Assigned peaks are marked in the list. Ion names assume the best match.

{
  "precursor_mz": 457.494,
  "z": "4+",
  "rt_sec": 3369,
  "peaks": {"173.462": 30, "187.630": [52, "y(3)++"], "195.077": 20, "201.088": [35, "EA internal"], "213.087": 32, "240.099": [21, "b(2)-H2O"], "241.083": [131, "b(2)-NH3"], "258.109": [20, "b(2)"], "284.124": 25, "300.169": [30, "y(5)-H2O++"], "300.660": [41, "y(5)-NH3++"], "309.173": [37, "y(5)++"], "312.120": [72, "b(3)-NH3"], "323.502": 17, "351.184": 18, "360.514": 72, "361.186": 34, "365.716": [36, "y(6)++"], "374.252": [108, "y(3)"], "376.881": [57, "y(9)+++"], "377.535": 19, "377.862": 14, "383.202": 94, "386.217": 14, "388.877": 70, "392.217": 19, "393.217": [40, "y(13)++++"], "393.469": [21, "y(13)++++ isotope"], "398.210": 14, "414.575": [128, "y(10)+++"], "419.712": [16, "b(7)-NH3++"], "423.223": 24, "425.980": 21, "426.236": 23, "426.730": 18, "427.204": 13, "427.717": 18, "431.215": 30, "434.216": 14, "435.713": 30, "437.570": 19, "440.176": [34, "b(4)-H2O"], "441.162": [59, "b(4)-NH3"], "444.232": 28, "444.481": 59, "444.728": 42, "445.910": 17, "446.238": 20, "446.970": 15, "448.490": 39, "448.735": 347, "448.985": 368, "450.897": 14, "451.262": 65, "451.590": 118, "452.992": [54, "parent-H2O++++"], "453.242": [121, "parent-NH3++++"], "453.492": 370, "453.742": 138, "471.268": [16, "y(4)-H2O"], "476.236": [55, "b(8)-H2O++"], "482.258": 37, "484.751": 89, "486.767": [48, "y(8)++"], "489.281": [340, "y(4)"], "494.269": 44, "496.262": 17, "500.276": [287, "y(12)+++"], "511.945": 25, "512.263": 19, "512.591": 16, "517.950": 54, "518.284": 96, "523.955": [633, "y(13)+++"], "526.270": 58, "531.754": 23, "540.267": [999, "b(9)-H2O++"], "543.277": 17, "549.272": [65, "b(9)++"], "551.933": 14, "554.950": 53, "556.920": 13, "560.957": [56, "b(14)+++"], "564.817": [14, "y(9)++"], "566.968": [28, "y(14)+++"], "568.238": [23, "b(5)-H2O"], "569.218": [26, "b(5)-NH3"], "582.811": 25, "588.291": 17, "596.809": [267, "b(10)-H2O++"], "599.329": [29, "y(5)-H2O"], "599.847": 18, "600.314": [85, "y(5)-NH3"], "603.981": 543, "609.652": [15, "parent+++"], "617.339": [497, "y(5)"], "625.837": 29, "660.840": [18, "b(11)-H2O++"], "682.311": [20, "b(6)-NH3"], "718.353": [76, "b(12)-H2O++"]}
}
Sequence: QEAEQLRNQIQDARK 99%
Mods: none; Elemental formula: C74H127N27O27; Cleavages seen: 11 of 14; Species: Mus musculus; Observed mass: 1825.947 Da; Stretches of unproven order: E4-Q5, N8-Q9, A13-R14

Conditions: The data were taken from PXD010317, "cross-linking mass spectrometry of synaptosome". Derived from Mus musculus. Cross-linking mass spectrometry with the MS-cleavable cross-linker DSSO was used to map protein-protein interactions and complex architecture in synaptosome and microsome fractions from mouse hippocampus and cerebellum. Each preparation was fractionated by strong cation exchange and the later, higher-charged fractions were analysed by LC-MS. Conditions of this sample: run type: fraction series; strain: C57BL/6; material: cerebellum; extract: synaptosome fraction; treatment: DSSO cross-linking; fraction: SCX fraction 19. The proteins underwent trypsin digestion. Instrument and fragmentation method: LTQ Orbitrap Elite, CID.